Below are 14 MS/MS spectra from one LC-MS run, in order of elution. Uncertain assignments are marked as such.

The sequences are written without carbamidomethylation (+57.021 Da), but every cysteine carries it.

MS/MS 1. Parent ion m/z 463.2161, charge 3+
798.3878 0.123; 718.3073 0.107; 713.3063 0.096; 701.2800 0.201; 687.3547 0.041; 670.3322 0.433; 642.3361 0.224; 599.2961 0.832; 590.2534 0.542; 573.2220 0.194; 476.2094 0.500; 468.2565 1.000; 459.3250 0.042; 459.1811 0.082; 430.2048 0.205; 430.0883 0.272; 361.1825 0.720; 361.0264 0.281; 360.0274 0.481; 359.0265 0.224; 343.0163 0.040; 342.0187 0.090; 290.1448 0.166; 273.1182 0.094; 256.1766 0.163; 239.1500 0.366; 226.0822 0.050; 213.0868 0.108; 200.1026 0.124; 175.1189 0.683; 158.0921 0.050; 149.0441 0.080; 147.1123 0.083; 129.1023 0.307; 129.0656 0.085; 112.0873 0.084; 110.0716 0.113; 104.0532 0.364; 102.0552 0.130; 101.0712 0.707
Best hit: VRPDMAQNN[+0.9840]ADR (0.99)
Error: -3.3 ppm
Bond coverage: 9 of 11
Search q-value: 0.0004
Annotation: 175.1189 -> y1 +R | 290.1448 -> y2 +D | 361.1825 -> y3 +A | 476.2094 -> y4 +N[+0.9840] | 590.2534 -> y5 +N | 718.3073 -> y6 +Q | 256.1766 -> b2 +VR | 468.2565 -> b4 +PD | 599.2961 -> b5 +M | 670.3322 -> b6 +A | 798.3878 -> b7 +Q | 158.0921 -> y1-NH3 | 273.1182 -> y2-NH3 | 459.1811 -> y4-NH3 | 573.2220 -> y5-NH3 | 701.2800 -> y6-NH3 | 239.1500 -> b2-NH3 | 642.3361 -> a6 | 200.1026 -> internal AQ | 213.0868 -> internal PD | 101.0712 -> immonium Q | 104.0532 -> immonium M | 112.0873 -> immonium R-NH3

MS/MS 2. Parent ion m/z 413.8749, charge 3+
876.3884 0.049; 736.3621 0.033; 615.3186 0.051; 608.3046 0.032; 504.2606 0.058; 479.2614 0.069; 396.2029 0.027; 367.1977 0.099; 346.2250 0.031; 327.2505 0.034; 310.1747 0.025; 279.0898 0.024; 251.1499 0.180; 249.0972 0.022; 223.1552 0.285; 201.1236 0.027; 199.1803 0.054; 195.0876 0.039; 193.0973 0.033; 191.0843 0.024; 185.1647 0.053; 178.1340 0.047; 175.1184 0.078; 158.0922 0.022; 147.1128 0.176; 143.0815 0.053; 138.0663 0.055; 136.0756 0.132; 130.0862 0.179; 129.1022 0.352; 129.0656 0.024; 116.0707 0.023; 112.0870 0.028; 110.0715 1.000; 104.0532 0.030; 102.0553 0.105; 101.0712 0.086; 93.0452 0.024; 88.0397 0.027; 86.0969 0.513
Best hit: HILN[+0.9840]EQHGYK (0.99)
Error: -1.2 ppm
Bond coverage: 8 of 9
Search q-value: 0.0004
Annotation: 147.1128 -> y1 +K | 310.1747 -> y2 +Y | 367.1977 -> y3 +G | 504.2606 -> y4 +H | 876.3884 -> y7 +N[+0.9840]EQ | 251.1499 -> b2 +HI | 479.2614 -> b4 +LN[+0.9840] | 608.3046 -> b5 +E | 736.3621 -> b6 +Q | 129.1022 -> y1-H2O | 130.0862 -> y1-NH3 | 346.2250 -> b3-H2O | 223.1552 -> a2 | 195.0876 -> internal HG | 86.0969 -> immonium L/I | 101.0712 -> immonium Q | 102.0553 -> immonium E | 110.0715 -> immonium H | 136.0756 -> immonium Y

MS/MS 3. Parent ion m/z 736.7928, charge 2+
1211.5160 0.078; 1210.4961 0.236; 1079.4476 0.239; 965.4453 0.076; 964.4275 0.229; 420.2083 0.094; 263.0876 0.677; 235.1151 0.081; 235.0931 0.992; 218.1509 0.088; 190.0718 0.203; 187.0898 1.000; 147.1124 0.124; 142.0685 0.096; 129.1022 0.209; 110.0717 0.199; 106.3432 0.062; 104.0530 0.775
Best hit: MMMDSSNQQSN[+0.9840]AK (0.90)
Error: -2.1 ppm
Bond coverage: 6 of 12
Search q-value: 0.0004
Annotation: 147.1124 -> y1 +K | 218.1509 -> y2 +A | 420.2083 -> y4 +SN[+0.9840] | 964.4275 -> y9 | 1079.4476 -> y10 +D | 1210.4961 -> y11 +M | 263.0876 -> b2 +MM | 129.1022 -> y1-H2O | 235.0931 -> a2 | 104.0530 -> immonium M

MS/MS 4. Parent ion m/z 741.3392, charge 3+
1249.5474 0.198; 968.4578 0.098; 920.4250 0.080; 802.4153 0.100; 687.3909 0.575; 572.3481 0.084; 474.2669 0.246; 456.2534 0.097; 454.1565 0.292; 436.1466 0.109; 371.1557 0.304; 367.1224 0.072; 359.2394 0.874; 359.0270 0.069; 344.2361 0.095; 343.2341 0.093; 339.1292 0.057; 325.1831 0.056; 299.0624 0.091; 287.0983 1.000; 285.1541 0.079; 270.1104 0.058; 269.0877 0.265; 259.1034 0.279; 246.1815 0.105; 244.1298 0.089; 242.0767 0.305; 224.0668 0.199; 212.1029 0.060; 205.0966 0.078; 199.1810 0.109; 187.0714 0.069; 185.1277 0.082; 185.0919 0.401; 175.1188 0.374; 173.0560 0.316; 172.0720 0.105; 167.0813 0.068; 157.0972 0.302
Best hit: N[+0.9840]GNPSGEGFTSGVTNN[+0.9840]GRDALR (0.70) / NGN[+0.9840]PSGEGFTSGVTNN[+0.9840]GRDALR (0.15) / none of these (0.15)
Localization is not certain.
Annotation, taking the likeliest candidate: 175.1188 -> y1 +R | 359.2394 -> y3 +AL | 474.2669 -> y4 +D | 687.3909 -> y6 +GR | 802.4153 -> y7 +N[+0.9840] | 968.4578 -> y19^2 | 173.0560 -> b2 +N[+0.9840]G | 287.0983 -> b3 +N | 456.2534 -> y4-H2O | 269.0877 -> b3-H2O | 367.1224 -> b4-NH3 | 454.1565 -> b5-NH3 | 259.1034 -> a3 | 157.0972 -> internal GV | 167.0813 -> internal PS-H2O | 172.0720 -> internal GN | 185.0919 -> internal PS | 185.1277 -> internal AL | 187.0714 -> internal GE | 205.0966 -> internal GF | 212.1029 -> internal NP | 244.1298 -> internal SGV | 371.1557 -> internal PSGE

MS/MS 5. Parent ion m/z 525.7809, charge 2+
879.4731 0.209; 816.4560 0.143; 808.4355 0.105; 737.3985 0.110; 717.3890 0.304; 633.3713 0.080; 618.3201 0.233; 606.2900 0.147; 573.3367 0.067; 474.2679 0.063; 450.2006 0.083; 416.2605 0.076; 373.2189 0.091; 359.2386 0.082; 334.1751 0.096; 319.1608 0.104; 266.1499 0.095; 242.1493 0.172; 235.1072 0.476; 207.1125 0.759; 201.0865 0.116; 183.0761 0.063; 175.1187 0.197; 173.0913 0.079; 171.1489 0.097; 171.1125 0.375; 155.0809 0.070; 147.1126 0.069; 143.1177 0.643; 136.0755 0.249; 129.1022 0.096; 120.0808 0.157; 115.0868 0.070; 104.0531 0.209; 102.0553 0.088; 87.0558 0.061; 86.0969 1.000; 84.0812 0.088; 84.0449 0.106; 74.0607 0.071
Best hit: SFVVSN[+0.9840]QLR (0.98)
Error: -3.1 ppm
Bond coverage: 6 of 8
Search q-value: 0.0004
Annotation: 175.1187 -> y1 +R | 416.2605 -> y3 +QL | 266.1499 -> y4^2 +N[+0.9840] | 618.3201 -> y5 +S | 717.3890 -> y6 +V | 816.4560 -> y7 +V | 235.1072 -> b2 +SF | 334.1751 -> b3 +V | 207.1125 -> a2 | 242.1493 -> internal QL | 84.0449 -> immonium Q-NH3 | 86.0969 -> immonium L/I | 120.0808 -> immonium F

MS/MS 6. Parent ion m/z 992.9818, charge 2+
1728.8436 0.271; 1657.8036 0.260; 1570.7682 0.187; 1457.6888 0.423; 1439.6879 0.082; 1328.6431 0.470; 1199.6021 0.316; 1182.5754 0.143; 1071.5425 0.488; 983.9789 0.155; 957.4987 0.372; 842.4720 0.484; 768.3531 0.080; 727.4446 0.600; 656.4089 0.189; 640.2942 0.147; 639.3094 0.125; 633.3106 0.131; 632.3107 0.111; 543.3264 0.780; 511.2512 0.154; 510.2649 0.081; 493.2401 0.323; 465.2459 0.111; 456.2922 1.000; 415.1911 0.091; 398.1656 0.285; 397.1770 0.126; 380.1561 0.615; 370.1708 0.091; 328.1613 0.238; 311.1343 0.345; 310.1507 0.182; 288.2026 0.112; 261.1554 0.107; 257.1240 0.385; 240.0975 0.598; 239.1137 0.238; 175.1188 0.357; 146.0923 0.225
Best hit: QQASLEEQNN[+0.9840]DALSPAIR (0.99)
Error: -0.4 ppm
Bond coverage: 15 of 17
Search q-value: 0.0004
Annotation: 175.1188 -> y1 +R | 288.2026 -> y2 +I | 456.2922 -> y4 +PA | 543.3264 -> y5 +S | 656.4089 -> y6 +L | 727.4446 -> y7 +A | 842.4720 -> y8 +D | 957.4987 -> y9 +N[+0.9840] | 1071.5425 -> y10 +N | 1199.6021 -> y11 +Q | 1328.6431 -> y12 +E | 1457.6888 -> y13 +E | 1570.7682 -> y14 +L | 1657.8036 -> y15 +S | 1728.8436 -> y16 +A | 257.1240 -> b2 +QQ | 328.1613 -> b3 +A | 415.1911 -> b4 +S | 1182.5754 -> y11-NH3 | 239.1137 -> b2-H2O | 240.0975 -> b2-NH3 | 310.1507 -> b3-H2O | 311.1343 -> b3-NH3 | 398.1656 -> b4-NH3 | 510.2649 -> b5-H2O | 511.2512 -> b5-NH3 | 639.3094 -> b6-H2O | 640.2942 -> b6-NH3 | 768.3531 -> b7-H2O | 983.9789 -> prec-H2O^2

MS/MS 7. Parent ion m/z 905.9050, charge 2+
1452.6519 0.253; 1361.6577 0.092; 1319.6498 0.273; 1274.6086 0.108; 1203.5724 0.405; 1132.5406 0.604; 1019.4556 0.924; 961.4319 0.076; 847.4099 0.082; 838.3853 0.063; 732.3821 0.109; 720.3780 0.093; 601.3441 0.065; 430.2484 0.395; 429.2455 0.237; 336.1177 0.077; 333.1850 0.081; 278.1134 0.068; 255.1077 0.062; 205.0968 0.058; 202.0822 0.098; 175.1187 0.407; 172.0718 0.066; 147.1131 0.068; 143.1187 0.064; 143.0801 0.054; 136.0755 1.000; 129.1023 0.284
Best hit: N[+0.9840]GYNSAALN[+0.9840]GDMNQALR (0.80) / NGYN[+0.9840]SAALN[+0.9840]GDMNQALR (0.10)
Localization is not certain.
Annotation, taking the likeliest candidate: 175.1187 -> y1 +R | 601.3441 -> y5 | 732.3821 -> y6 +M | 847.4099 -> y7 +D | 1019.4556 -> y9 +N[+0.9840]G | 1132.5406 -> y10 +L | 1203.5724 -> y11 +A | 1274.6086 -> y12 +A | 1361.6577 -> y13 +S | 336.1177 -> b3 +N[+0.9840]GY | 143.0801 -> internal AA | 202.0822 -> internal NS | 278.1134 -> internal YN | 136.0755 -> immonium Y

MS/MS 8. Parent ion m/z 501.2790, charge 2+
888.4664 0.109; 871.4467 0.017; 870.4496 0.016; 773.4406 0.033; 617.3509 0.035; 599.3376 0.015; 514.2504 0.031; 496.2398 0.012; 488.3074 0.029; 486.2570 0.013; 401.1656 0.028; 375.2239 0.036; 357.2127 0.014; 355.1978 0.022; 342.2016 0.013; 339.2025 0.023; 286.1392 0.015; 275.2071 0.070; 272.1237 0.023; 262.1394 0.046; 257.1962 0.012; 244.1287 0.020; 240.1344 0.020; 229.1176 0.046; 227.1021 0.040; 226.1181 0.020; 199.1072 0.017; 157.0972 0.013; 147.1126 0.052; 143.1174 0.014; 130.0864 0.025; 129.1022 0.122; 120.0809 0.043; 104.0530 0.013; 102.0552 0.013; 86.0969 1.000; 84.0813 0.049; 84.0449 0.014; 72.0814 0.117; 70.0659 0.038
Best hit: LN[+0.9840]GVELLDK (0.99)
Error: -0.6 ppm
Bond coverage: 8 of 8
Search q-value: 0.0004
Annotation: 147.1126 -> y1 +K | 262.1394 -> y2 +D | 375.2239 -> y3 +L | 488.3074 -> y4 +L | 617.3509 -> y5 +E | 773.4406 -> y7 +GV | 888.4664 -> y8 +N[+0.9840] | 229.1176 -> b2 +LN[+0.9840] | 286.1392 -> b3 +G | 514.2504 -> b5 +VE | 129.1022 -> y1-H2O | 130.0864 -> y1-NH3 | 244.1287 -> y2-H2O | 357.2127 -> y3-H2O | 599.3376 -> y5-H2O | 870.4496 -> y8-H2O | 871.4467 -> y8-NH3 | 496.2398 -> b5-H2O | 486.2570 -> a5 | 157.0972 -> internal GV | 272.1237 -> internal N[+0.9840]GV | 342.2016 -> internal VEL | 401.1656 -> internal N[+0.9840]GVE | 72.0814 -> immonium V | 84.0449 -> immonium E-H2O | 84.0813 -> immonium K-NH3 | 86.0969 -> immonium L/I | 102.0552 -> immonium E

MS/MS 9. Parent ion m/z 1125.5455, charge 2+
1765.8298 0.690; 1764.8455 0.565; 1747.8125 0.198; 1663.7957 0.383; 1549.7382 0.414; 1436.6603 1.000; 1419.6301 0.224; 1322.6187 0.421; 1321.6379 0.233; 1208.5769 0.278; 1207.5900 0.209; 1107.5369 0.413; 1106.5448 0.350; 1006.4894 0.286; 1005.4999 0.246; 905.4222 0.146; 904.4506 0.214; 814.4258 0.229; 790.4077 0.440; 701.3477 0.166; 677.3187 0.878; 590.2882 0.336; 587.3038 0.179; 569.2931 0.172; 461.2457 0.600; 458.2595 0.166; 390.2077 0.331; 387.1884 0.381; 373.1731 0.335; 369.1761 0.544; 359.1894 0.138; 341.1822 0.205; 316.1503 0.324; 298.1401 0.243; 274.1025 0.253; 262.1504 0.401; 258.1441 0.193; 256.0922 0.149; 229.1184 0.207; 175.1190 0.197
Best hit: LDSAVTNLNN[+0.9840]TTTNLSEAQSR (0.50) / LDSAVTNLN[+0.9840]NTTTNLSEAQSR (0.25) / LDSAVTNLNNTTTN[+0.9840]LSEAQSR (0.20)
Localization is not certain.
Annotation, taking the likeliest candidate: 175.1190 -> y1 +R | 262.1504 -> y2 +S | 390.2077 -> y3 +Q | 461.2457 -> y4 +A | 590.2882 -> y5 +E | 677.3187 -> y6 +S | 790.4077 -> y7 +L | 904.4506 -> y8 +N | 1005.4999 -> y9 +T | 1106.5448 -> y10 +T | 1207.5900 -> y11 +T | 1322.6187 -> y12 +N[+0.9840] | 1436.6603 -> y13 +N | 1549.7382 -> y14 +L | 1663.7957 -> y15 +N | 1764.8455 -> y16 +T | 229.1184 -> b2 +LD | 316.1503 -> b3 +S | 387.1884 -> b4 +A | 587.3038 -> b6 +VT | 701.3477 -> b7 +N | 814.4258 -> b8 +L | 1419.6301 -> y13-NH3 | 1747.8125 -> y16-NH3 | 298.1401 -> b3-H2O | 369.1761 -> b4-H2O | 569.2931 -> b6-H2O | 256.0922 -> internal DSA-H2O | 258.1441 -> internal SAV | 274.1025 -> internal DSA | 373.1731 -> internal DSAV

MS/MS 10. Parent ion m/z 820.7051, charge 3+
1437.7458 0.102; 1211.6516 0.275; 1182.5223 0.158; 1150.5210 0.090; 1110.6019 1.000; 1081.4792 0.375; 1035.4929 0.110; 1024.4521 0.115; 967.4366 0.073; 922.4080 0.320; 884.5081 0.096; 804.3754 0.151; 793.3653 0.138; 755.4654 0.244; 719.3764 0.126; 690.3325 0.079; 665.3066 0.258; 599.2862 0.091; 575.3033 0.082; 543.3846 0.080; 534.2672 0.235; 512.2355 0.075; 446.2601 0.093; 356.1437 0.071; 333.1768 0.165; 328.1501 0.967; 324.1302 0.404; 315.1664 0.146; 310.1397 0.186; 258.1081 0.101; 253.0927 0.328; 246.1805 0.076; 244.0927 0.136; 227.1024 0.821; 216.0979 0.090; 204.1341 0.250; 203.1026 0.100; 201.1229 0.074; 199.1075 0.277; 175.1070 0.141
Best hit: DHAPLMQEIN[+0.9840]QTGGYNDEIEGK (0.98)
Error: +1.0 ppm
Bond coverage: 18 of 21
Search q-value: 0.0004
Annotation: 204.1341 -> y2 +GK | 333.1768 -> y3 +E | 446.2601 -> y4 +I | 575.3033 -> y5 +E | 690.3325 -> y6 +D | 804.3754 -> y7 +N | 967.4366 -> y8 +Y | 1024.4521 -> y9 +G | 1081.4792 -> y10 +G | 1182.5223 -> y11 +T | 253.0927 -> b2 +DH | 324.1302 -> b3 +A | 534.2672 -> b5 +PL | 665.3066 -> b6 +M | 793.3653 -> b7 +Q | 922.4080 -> b8 +E | 1035.4929 -> b9 +I | 1150.5210 -> b10 +N[+0.9840] | 315.1664 -> y3-H2O | 216.0979 -> internal TGG | 244.0927 -> internal N[+0.9840]Q | 258.1081 -> internal QE | 599.2862 -> internal PLMQE

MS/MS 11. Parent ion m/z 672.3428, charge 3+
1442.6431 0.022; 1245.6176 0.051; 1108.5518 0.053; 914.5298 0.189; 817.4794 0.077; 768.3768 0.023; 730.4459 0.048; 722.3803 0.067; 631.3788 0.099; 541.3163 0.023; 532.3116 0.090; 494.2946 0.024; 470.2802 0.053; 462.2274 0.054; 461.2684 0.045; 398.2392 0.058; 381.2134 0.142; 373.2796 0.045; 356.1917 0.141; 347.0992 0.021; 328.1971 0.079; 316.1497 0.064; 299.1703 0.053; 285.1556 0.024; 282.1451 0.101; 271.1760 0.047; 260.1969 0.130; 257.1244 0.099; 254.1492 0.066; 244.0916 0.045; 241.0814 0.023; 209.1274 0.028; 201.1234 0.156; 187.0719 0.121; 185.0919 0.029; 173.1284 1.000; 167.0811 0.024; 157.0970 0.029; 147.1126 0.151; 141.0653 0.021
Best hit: TVDALGNVHYDDN[+0.9840]QVILK (0.70) / TVDALGNVHYDDNQ[+0.9840]VILK (0.10) / none of these (0.20)
Localization is not certain.
Annotation, taking the likeliest candidate: 147.1126 -> y1 +K | 260.1969 -> y2 +L | 373.2796 -> y3 +I | 1108.5518 -> y9 | 1245.6176 -> y10 +H | 201.1234 -> b2 +TV | 316.1497 -> b3 +D | 173.1284 -> a2 | 187.0719 -> internal DA | 244.0916 -> internal N[+0.9840]Q | 285.1556 -> internal LGN | 356.1917 -> internal ALGN

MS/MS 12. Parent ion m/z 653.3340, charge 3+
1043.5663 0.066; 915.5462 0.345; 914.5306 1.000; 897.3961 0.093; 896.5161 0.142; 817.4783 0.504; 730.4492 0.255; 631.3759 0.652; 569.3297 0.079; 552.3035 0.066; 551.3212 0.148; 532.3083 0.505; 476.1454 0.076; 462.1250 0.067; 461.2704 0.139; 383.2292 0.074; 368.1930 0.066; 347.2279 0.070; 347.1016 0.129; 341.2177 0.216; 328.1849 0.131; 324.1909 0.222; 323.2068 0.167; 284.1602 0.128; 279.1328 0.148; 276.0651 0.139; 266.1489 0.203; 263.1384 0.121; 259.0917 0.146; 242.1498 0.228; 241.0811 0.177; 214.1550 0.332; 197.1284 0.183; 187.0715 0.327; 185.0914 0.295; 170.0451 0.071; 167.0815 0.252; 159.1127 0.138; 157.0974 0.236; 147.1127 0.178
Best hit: QIVLN[+0.9840]CGEEPSVVANTVK (0.95)
Error: -1.3 ppm
Bond coverage: 12 of 17
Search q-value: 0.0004
Annotation: 147.1127 -> y1 +K | 347.2279 -> y3 +TV | 461.2704 -> y4 +N | 532.3083 -> y5 +A | 631.3759 -> y6 +V | 730.4492 -> y7 +V | 817.4783 -> y8 +S | 914.5306 -> y9 +P | 1043.5663 -> y10 +E | 242.1498 -> b2 +QI | 341.2177 -> b3 +V | 569.3297 -> b5 +LN[+0.9840] | 896.5161 -> y9-H2O | 323.2068 -> b3-H2O | 324.1909 -> b3-NH3 | 551.3212 -> b5-H2O | 552.3035 -> b5-NH3 | 214.1550 -> a2 | 157.0974 -> internal PS-CO | 167.0815 -> internal PS-H2O | 185.0914 -> internal PS | 187.0715 -> internal GE | 241.0811 -> internal EE-H2O | 259.0917 -> internal EE | 266.1489 -> internal PSV-H2O | 276.0651 -> internal N[+0.9840]C | 284.1602 -> internal PSV | 328.1849 -> internal VLN[+0.9840] | 347.1016 -> internal CGE | 383.2292 -> internal PSVV | 462.1250 -> internal N[+0.9840]CGE | 476.1454 -> internal CGEE

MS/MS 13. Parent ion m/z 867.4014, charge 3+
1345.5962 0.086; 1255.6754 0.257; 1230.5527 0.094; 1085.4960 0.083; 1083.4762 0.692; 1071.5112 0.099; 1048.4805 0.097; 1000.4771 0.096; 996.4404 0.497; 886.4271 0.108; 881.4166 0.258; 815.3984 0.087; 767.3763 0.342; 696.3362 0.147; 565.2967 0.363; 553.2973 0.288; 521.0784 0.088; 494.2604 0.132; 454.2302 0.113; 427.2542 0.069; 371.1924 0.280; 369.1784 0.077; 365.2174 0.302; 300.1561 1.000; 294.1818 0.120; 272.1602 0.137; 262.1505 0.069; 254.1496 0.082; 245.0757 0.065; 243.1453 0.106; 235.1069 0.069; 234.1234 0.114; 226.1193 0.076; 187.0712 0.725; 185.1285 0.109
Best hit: DAIATVNKQEDANFSN[+0.9840]NAMAEAFK (0.95)
Error: -1.4 ppm
Bond coverage: 13 of 23
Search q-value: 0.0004
Annotation: 294.1818 -> y2 +FK | 365.2174 -> y3 +A | 494.2604 -> y4 +E | 565.2967 -> y5 +A | 696.3362 -> y6 +M | 767.3763 -> y7 +A | 881.4166 -> y8 +N | 996.4404 -> y9 +N[+0.9840] | 1083.4762 -> y10 +S | 1230.5527 -> y11 +F | 187.0712 -> b2 +DA | 300.1561 -> b3 +I | 371.1924 -> b4 +A | 454.2302 -> b5-H2O | 553.2973 -> b6-H2O | 272.1602 -> a3 | 185.1285 -> internal AI | 235.1069 -> internal FS | 243.1453 -> internal NK | 245.0757 -> internal ED

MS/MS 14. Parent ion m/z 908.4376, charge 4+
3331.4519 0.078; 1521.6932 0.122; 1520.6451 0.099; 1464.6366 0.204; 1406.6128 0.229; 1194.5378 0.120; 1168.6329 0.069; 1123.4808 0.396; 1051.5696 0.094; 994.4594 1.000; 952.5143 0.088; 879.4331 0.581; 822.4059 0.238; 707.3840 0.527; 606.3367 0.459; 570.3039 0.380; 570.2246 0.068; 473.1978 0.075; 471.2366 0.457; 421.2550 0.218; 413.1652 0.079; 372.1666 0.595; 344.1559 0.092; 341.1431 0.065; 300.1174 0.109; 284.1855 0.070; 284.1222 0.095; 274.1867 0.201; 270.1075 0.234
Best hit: GWQVVKPGTVATDTVVNTGAEGGPDAEN[+0.9840]GDTGQFVR (0.90)
Error: -0.6 ppm
Bond coverage: 13 of 35
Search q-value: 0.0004
Annotation: 274.1867 -> y2 +VR | 421.2550 -> y3 +F | 606.3367 -> y5 +GQ | 707.3840 -> y6 +T | 822.4059 -> y7 +D | 879.4331 -> y8 +G | 994.4594 -> y9 +N[+0.9840] | 1194.5378 -> y11 +AE | 1406.6128 -> y13 +PD | 1520.6451 -> y15 +GG | 372.1666 -> b3 +GWQ | 471.2366 -> b4 +V | 570.3039 -> b5 +V | 270.1075 -> internal GPD | 284.1222 -> internal PDA | 341.1431 -> internal EGGP | 344.1559 -> internal NTGA | 413.1652 -> internal PDAE

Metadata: The origin of the sample is Escherichia coli. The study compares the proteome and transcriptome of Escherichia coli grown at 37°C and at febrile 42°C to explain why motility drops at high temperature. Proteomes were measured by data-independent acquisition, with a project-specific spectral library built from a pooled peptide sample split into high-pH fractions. The sample: run type: fraction series; material: cells; pool: peptides of all growth temperatures (37°C and 42°C); extract: high pH reversed-phase peptide fraction. Digestion protease: trypsin. Which instrument? Q Exactive.